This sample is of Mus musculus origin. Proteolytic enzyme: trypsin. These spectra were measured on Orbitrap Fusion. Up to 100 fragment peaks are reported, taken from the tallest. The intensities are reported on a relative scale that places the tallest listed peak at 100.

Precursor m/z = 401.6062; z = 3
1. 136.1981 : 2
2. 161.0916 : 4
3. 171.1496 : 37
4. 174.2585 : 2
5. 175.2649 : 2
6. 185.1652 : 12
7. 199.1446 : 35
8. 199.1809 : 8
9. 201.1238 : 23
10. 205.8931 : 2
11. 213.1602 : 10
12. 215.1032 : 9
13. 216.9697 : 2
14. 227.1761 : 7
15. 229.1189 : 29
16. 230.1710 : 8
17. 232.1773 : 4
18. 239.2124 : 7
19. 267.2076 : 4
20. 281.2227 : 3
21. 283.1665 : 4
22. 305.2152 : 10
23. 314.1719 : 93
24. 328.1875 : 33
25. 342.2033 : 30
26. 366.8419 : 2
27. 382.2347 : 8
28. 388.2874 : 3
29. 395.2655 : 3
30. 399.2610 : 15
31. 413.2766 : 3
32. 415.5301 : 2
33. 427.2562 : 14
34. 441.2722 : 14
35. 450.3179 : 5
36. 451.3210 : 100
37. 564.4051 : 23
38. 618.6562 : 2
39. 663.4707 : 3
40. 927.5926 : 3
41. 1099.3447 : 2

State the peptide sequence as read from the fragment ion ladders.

For precursor m/z 401.6062 and charge 3+: neutral mass 1201.797 Da.

y ladder (C-terminus first), start = water + proton (19.018):
y1 451.3210: +432.3032 = K(+304.21)
y2 564.4051: +113.0841 = L/I
y3 663.4707: +99.0656 = V
Mass difference, last y ion to MH+: 539.33 = residues not identified by this step

The b series goes from the N-terminus, and its starting value is a proton (1.007):
b2 199.1446: +198.1373 = tentatively V + V
b3 314.1719: +115.0273 = D
b4 427.2562: +113.0843 = L/I

b 427.2562 plus y 663.4707 differs from the neutral mass plus two protons by 113.08 = L/I

Putting the steps together: [gap 198.1373]DLLVLK[+304.2071]. This is not a full sequence. Any L could be I.

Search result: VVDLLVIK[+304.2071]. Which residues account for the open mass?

VV accounts for the 198.1373 gap (calc. 198.137).
Calculated mass 1201.797 Da; observed 1201.797 Da.

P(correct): 0.99
Fragment matches:
  171.1496 a2
  185.1652 int. LV-28
  199.1446 b2
  199.1809 int. LL-28
  201.1238 int. DL-28
  213.1602 int. LV
  215.1032 int. VD
  227.1761 int. LL
  229.1189 int. DL
  305.2152 whole tag
  314.1719 b3
  328.1875 int. VDL
  342.2033 int. DLL
  399.2610 a4
  427.2562 b4
  441.2722 int. VDLL
  451.3210 y1
  564.4051 y2
  663.4707 y3